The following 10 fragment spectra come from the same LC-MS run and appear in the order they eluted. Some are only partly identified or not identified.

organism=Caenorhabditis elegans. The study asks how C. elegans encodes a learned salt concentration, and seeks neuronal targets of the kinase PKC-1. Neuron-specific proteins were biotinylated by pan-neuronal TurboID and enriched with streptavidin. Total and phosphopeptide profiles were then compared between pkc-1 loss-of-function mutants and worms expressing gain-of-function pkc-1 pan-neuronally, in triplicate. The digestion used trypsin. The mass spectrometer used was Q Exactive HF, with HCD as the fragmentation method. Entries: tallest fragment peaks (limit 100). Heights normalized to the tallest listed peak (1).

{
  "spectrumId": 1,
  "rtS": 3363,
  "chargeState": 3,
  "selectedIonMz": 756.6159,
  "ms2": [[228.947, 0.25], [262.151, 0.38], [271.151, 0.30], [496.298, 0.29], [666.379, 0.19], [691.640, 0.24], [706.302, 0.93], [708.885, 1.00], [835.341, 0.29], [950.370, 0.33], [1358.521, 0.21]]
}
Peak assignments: y2 = 262.151, y6 = 706.302, y7 = 835.341, y8 = 950.370, b2 = 271.151, b4 = 496.298
Call: NRPKS[+79.9663]TS[+79.9663]EEEDEGEEESR
Assignment confidence: 45%
Also possible: NRPKST[+79.9663]S[+79.9663]EEEDEGEEESR, probability 25%; NRPKS[+79.9663]T[+79.9663]SEEEDEGEEESR, probability 20%
The doubt is over which residue is modified.
Observed mass: 2266.826 Da

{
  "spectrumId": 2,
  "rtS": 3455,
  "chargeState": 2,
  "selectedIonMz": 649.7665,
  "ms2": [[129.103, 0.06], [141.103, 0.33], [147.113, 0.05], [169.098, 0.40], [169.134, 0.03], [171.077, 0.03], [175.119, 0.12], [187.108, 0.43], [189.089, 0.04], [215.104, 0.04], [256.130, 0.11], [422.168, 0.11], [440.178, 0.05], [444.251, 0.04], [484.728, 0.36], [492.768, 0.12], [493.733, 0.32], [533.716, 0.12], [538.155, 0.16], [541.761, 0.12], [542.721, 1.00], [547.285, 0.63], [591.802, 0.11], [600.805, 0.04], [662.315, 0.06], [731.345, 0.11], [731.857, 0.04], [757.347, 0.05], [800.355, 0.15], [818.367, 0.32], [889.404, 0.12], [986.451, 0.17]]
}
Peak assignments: y1 = 175.119, y5 = 547.285, y6 = 662.315, y10^2 = 542.721, b2 = 215.104, y8-H3PO4 = 818.367, y9-H3PO4 = 889.404, y10-H3PO4 = 986.451, y10-H3PO4^2 = 493.733, y10-H2O^2 = 533.716, a2 = 187.108, PA-CO internal = 141.103, PA internal = 169.098, TS-H2O internal = 171.077, TS internal = 189.089, PAS internal = 256.130, PASS[+79.9663]D internal = 538.155
Call: DVPASS[+79.9663]DPTSSR
Assignment confidence: 65%
Also possible: DVPAS[+79.9663]SDPTSSR, probability 35%
The doubt is over which residue is modified.
Observed mass: 1297.518 Da

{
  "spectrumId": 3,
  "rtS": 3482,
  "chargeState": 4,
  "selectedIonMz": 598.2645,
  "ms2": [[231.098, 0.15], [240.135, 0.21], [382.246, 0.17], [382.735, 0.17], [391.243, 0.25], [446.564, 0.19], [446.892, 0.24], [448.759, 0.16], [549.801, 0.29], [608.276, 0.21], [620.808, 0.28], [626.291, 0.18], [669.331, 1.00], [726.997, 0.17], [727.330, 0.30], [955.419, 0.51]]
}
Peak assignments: y6^2 = 391.243, y7^2 = 448.759, y10^2 = 620.808, y11^2 = 669.331, y11^3 = 446.564, y6-NH3^2 = 382.735, b8-H3PO4 = 955.419
Call: INS[+79.9663]RDEEEPNDDDQPKRPR
Assignment confidence: 60%
Observed mass: 2389.029 Da

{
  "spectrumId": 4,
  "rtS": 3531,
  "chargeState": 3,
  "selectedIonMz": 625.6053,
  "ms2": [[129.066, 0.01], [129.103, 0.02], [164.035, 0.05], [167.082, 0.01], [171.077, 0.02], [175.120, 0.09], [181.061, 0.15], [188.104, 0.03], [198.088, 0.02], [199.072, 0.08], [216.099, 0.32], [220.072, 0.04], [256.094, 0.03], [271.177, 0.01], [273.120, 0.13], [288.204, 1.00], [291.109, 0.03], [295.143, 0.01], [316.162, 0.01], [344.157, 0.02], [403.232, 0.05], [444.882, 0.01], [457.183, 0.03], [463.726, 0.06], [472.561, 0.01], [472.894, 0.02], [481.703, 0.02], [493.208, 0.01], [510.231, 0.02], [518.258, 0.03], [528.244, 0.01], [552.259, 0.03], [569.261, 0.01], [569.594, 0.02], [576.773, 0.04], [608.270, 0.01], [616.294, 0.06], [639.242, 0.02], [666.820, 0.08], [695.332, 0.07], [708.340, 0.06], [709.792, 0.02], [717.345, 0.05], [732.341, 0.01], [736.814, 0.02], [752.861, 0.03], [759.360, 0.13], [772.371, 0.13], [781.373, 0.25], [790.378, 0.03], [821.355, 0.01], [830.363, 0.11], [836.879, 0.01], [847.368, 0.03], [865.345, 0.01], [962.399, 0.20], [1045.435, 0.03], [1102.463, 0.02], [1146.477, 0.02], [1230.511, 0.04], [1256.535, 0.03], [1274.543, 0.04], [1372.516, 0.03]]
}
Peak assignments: y1 = 175.120, y2 = 288.204, y3 = 403.232, y4 = 518.258, y7^2 = 463.726, y8^2 = 528.244, y9^2 = 576.773, y14^2 = 830.363, b2 = 216.099, b3 = 273.120, b4 = 344.157, y2-NH3 = 271.177, y10-H2O^2 = 616.294, y11-H3PO4^2 = 666.820, y12-H3PO4^2 = 717.345, y13-H3PO4^2 = 752.861, y14-H3PO4^2 = 781.373, y14-H2O^2 = 821.355, b2-H2O = 198.088, b2-NH3 = 199.072, b3-NH3 = 256.094, a2 = 188.104, a4 = 316.162, GA internal = 129.066, PPEHRD internal = 732.341
Call: SQGATT[+79.9663]PPEHRDDDIR
Assignment confidence: 98%
Monoisotopic mass: 1873.7956 Da
Observed mass: 1873.794 Da

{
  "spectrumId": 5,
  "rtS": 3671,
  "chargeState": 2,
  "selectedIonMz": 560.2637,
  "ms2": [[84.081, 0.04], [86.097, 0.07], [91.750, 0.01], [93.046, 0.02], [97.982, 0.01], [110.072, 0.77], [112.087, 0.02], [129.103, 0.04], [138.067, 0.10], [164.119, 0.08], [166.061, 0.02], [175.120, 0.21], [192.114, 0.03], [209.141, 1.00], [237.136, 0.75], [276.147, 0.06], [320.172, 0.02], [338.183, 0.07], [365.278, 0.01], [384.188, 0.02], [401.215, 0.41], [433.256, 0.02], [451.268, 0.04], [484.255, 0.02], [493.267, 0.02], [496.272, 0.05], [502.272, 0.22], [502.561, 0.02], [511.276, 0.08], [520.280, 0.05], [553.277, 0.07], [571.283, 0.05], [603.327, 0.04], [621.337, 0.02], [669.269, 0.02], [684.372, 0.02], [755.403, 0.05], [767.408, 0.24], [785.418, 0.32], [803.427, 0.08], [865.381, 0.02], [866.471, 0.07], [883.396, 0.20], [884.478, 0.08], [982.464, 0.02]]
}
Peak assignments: y1 = 175.120, y3 = 401.215, y5 = 669.269, y7 = 883.396, y8 = 982.464, b2 = 237.136, b3 = 338.183, b4 = 451.268, y3-NH3 = 384.188, y4-H2O = 484.255, y5-H3PO4 = 571.283, y6-H3PO4 = 684.372, y7-H3PO4 = 785.418, y7-H2O = 865.381, b3-H2O = 320.172, b4-H2O = 433.256, b6-H3PO4 = 621.337, a2 = 209.141, precursor-H3PO4^2 = 511.276, imm(L/I) = 86.097, imm(H) = 110.072, imm(R-NH3) = 112.087
Call: HVTIS[+79.9663]TPER
Assignment confidence: 70%
Also possible: HVTIST[+79.9663]PER, probability 30%
The doubt is over which residue is modified.
Observed mass: 1118.513 Da

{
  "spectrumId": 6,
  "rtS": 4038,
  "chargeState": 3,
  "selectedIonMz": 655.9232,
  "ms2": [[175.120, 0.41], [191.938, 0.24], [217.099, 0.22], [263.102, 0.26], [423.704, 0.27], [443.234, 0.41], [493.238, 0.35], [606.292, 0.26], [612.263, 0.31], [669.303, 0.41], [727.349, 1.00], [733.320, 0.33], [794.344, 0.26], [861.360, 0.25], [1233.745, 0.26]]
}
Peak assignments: y1 = 175.120, y5 = 493.238, y7 = 727.349, y11^2 = 612.263, y13^2 = 733.320, b2 = 263.102, y8-H2O^2 = 423.704
Call: FDS[+79.9663]AELDEDHPHGSSSR
Assignment confidence: 90%
Monoisotopic mass: 1964.7538 Da
Observed mass: 1964.748 Da

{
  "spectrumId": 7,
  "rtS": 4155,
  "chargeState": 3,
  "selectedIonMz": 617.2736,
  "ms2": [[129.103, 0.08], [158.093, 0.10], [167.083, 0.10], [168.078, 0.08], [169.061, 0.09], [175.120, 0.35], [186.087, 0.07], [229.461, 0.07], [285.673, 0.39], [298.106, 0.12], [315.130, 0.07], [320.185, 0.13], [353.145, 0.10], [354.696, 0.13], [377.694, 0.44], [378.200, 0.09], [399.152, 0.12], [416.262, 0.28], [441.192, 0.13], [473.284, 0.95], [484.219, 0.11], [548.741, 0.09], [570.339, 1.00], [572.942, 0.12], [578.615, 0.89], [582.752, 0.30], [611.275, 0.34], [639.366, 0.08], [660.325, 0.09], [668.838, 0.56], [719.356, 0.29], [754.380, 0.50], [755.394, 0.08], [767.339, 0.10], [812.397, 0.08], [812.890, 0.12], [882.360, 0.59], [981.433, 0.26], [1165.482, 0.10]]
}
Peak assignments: y1 = 175.120, y4 = 416.262, y5 = 473.284, y6 = 570.339, y6^2 = 285.673, b2 = 186.087, b3 = 315.130, y7-H3PO4^2 = 320.185, y8-H3PO4 = 754.380, y8-H3PO4^2 = 377.694, y13-H3PO4^2 = 668.838, y14-H3PO4^2 = 719.356, y16-H3PO4^2 = 812.397, b2-H2O = 168.078, b2-NH3 = 169.061, b3-NH3 = 298.106, b4-NH3 = 399.152, b7-NH3 = 767.339, b8-NH3 = 882.360, b8-H2O^2 = 441.192, b9-NH3 = 981.433, a2 = 158.093, precursor-H2O^3 = 611.275, PRDD internal = 484.219
Call: QGETPRDDVDS[+79.9663]PGGAIR
Assignment confidence: 99%
Monoisotopic mass: 1848.8003 Da
Observed mass: 1848.799 Da

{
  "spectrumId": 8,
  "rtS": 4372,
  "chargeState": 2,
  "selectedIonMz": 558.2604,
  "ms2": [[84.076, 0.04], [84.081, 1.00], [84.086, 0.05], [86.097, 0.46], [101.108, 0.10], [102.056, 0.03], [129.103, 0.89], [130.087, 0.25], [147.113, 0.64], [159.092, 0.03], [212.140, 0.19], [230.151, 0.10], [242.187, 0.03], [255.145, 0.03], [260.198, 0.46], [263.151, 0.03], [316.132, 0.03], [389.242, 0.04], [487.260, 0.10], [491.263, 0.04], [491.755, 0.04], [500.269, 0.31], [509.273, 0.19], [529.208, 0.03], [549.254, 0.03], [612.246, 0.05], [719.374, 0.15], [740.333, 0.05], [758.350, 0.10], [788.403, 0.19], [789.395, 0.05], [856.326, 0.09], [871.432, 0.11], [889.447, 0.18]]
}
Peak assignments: y1 = 147.113, y2 = 260.198, y3 = 389.242, y6 = 719.374, b2 = 230.151, b7 = 856.326, y1-H2O = 129.103, y1-NH3 = 130.087, y2-H2O = 242.187, y7-H3PO4 = 788.403, y8-H3PO4 = 889.447, b2-H2O = 212.140, b7-H3PO4 = 758.350, b8-H3PO4 = 871.432, a1 = 101.108, precursor-H3PO4^2 = 509.273, precursor-H2O^2 = 549.254, WE internal = 316.132, imm(K-NH3) = 84.081, imm(L/I) = 86.097, imm(E) = 102.056, imm(W) = 159.092
Call: KTS[+79.9663]GSWEIK
Assignment confidence: 95%
Monoisotopic mass: 1114.5060 Da
Observed mass: 1114.506 Da

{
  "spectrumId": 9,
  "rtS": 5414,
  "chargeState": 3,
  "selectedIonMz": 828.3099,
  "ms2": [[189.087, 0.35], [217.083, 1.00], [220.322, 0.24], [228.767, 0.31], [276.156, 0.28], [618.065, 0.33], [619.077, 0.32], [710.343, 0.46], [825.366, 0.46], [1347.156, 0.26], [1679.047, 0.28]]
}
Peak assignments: y2 = 276.156, y6 = 710.343, y7 = 825.366, b2 = 217.083, a2 = 189.087
Call: SEIDKS[+79.9663]DDDDDDDIDTAFDEK
Assignment confidence: 60%
Observed mass: 2481.908 Da

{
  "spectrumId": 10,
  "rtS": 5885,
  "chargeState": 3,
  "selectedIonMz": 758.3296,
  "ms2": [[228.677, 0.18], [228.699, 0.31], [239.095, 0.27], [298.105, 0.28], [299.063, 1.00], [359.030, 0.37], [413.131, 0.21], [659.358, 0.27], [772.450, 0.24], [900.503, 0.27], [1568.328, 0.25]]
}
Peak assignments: y5 = 659.358, y6 = 772.450, y7 = 900.503, b3-H3PO4 = 298.105, b4-H3PO4 = 413.131
Call: [+42.0106]-AS[+79.9663]DDEEDFTQLQINQNRK
Assignment confidence: 90%
Monoisotopic mass: 2271.9645 Da
Observed mass: 2271.967 Da